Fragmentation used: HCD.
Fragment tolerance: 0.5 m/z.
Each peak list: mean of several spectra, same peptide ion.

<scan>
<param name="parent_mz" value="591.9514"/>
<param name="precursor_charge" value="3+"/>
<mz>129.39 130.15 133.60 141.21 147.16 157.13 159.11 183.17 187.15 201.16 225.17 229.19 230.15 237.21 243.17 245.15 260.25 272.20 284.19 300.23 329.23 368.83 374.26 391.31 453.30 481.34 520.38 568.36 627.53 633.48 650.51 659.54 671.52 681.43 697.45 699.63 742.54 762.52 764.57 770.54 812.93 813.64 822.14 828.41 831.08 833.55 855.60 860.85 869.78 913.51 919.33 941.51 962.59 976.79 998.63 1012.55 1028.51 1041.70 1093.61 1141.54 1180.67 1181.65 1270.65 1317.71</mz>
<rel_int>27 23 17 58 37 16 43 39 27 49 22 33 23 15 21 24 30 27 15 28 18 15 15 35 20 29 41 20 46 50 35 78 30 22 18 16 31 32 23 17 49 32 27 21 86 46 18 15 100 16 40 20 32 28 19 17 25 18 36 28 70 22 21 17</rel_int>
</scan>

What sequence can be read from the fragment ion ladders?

Precursor neutral mass is 1772.832 Da (m/z 591.9514, charge state 3+).

y series, C-terminal end first, starting from the mass of water plus a proton (19.018):
y1 147.16: +128.14 = K/Q
y2 260.25: +113.09 = L/I
y3 391.31: +131.06 = M
y4 520.38: +129.07 = E
y5 633.48: +113.10 = L/I
y6 762.52: +129.04 = E
y7 833.55: +71.03 = A
y8 962.59: +129.04 = E
y9 1093.61: +131.02 = M
y10 1180.67: +87.06 = S
y11 1317.71: +137.04 = H
Delta (MH+ - last y): 456.13 = an unresolved gap

b series, N-terminal end first, starting from the mass of a proton (1.007):
b2 229.19: +228.18 = a gap (could be D + L/I, or E + V, or M + P, or N + N, in either order)
b? 681.43: +452.24 = an unresolved gap
b? 941.51: +260.08 = a gap (could be E + M, or F + L/I, or L/I + M(+15.99), or P + Y, in either order)
b? 1012.55: +71.04 = A
b? 1141.54: +128.99 = E

The complement of y 1317.71 lies 227.95 from b 229.19: a gap (could be D + L/I, or E + V, or M + P, or N + N, in either order)

Reading, N- to C-terminus: (228.18 Da)(227.95 Da)HSMEAELEML(K/Q) (unresolved stretches are given as masses). I and L are not distinguished.

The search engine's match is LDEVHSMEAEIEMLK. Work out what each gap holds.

228.18 Da is LD, whose residues add up to 228.111.
227.95 Da is EV, whose residues add up to 228.111.
The whole peptide comes to 1772.832 Da, against 1772.832 measured.

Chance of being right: 0.99
Fragment ions: y1 147.16; a2 201.16; b2 229.19; y2-17 243.17; y2 260.25; y3-17 374.26; y3 391.31; y4 520.38; y5 633.48; y11^2+ 659.54; b6 681.43; y6 762.52; y13-18^2+ 764.57; y14-18^2+ 822.14; y14^2+ 831.08; y7 833.55; b8 941.51; y8 962.59; b9 1012.55; y9 1093.61; b10 1141.54; y10 1180.67; y10 iso1 1181.65; y11 1317.71